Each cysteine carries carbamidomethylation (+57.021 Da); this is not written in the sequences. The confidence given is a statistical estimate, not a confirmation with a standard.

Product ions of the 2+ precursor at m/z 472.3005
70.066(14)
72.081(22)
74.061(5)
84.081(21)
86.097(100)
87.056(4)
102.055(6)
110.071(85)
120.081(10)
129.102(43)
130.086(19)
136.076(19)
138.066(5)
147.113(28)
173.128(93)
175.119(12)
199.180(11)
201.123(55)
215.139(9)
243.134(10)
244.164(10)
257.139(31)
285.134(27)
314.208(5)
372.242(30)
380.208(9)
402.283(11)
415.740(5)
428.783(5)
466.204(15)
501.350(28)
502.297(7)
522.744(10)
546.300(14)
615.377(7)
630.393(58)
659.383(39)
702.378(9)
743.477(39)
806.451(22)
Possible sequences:
  SLIEVVRK - 99%
Modifications: none
Chemical formula: C42H78N12O12
Precursor mass error: +0.2 ppm
Bonds covered: 6 of 7
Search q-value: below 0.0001
Measured neutral mass: 942.586 Da
Stretches of unproven order: V6-R7
Peak identities:
imm. L/I: 86.10
a2: 173.13
y5: 630.39
b2: 201.12
y1-H2O: 129.10
y6: 743.48
y6 2+: 372.24
y1: 147.11
y4: 501.35
imm. V: 72.08
imm. K-NH3: 84.08
y1-NH3: 130.09
y3: 402.28
IE internal: 243.13
IE-CO internal: 215.14
imm. E: 102.06
b3: 314.21
y7 2+: 428.78

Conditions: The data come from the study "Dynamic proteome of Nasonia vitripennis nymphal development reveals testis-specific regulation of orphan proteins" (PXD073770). Taxonomy: Nasonia vitripennis. Proteolytic enzyme: trypsin. The instrument in this experiment was Q Exactive HF.